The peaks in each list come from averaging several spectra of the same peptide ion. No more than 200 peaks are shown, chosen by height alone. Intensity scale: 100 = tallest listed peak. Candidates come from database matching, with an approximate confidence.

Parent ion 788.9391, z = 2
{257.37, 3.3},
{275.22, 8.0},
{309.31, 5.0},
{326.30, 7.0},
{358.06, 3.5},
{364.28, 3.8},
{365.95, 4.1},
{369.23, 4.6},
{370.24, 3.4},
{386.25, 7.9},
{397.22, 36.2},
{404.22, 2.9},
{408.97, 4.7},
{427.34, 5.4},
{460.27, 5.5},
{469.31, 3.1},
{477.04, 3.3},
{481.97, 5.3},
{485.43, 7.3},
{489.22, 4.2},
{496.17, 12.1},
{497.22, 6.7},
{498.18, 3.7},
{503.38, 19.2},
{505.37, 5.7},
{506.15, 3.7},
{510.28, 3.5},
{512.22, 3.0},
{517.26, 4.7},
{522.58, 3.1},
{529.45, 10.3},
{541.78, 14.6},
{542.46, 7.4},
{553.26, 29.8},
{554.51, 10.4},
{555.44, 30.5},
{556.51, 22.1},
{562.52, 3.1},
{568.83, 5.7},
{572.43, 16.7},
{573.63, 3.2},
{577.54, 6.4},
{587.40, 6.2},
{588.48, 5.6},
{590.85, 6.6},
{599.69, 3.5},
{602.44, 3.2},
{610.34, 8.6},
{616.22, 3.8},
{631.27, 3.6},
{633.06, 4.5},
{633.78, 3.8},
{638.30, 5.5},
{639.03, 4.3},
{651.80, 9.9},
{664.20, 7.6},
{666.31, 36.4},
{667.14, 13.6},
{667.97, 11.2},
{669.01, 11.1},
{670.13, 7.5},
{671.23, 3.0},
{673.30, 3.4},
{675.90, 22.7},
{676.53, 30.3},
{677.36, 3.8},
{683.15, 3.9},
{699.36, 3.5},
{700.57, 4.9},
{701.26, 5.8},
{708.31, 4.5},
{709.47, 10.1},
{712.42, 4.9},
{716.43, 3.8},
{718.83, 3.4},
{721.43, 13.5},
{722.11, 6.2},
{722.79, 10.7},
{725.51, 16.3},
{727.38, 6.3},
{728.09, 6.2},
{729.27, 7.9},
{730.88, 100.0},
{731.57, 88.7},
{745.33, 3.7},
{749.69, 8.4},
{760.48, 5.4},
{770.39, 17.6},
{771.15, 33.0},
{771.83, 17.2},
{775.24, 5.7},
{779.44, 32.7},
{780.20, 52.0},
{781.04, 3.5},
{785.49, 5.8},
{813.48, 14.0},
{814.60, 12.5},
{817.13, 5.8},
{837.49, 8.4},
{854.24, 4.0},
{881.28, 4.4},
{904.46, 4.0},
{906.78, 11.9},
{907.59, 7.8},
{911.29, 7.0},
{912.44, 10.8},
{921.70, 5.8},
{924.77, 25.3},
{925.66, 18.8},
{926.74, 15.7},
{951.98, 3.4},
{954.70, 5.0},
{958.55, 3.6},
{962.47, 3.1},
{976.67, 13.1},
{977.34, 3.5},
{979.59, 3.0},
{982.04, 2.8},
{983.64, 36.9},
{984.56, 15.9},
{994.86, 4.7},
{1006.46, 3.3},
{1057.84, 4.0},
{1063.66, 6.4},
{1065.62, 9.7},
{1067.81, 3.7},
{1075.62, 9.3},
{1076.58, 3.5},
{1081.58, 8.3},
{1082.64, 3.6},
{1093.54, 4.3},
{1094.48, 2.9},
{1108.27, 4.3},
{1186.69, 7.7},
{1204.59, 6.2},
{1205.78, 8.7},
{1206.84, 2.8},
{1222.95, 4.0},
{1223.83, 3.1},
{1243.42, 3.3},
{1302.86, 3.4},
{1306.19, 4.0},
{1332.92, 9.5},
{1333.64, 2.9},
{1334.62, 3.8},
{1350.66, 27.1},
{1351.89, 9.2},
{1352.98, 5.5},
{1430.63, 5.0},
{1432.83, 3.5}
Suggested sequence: Q[Gln->pyro-Glu]TIAVGIIKS[Phospho]VEKK (confidence 99%)
PTMs: cyclisation to pyroglutamate on Q1 and phosphorylation on S10
Matched intensity: 28%
Order not fixed by the main ion series: Q1-A4, K9-S10
Peak annotations:
275.22 y2
369.23 a4
386.25 y3-18
397.22 b4
404.22 y3
496.17 b5
503.38 y4
541.78 y9^2+ or y10-98^2+
553.26 b6
572.43 y5-98
573.63 y5-98 M+1
651.80 b12^2+
666.31 b7
667.14 b7 M+1
779.44 b8
780.20 parent-18^2+
813.48 y7-98
976.67 b10-98
983.64 y9-98
984.56 y9-98 M+1
1063.66 y9-18
1075.62 b11-98
1076.58 b11-98 M+1
1081.58 y9
1204.59 b12-98

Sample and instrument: The sample was sourced from Plasmodium falciparum. The data were collected using CID fragmentation. Fragment masses are of low resolution, good to about 0.5 m/z.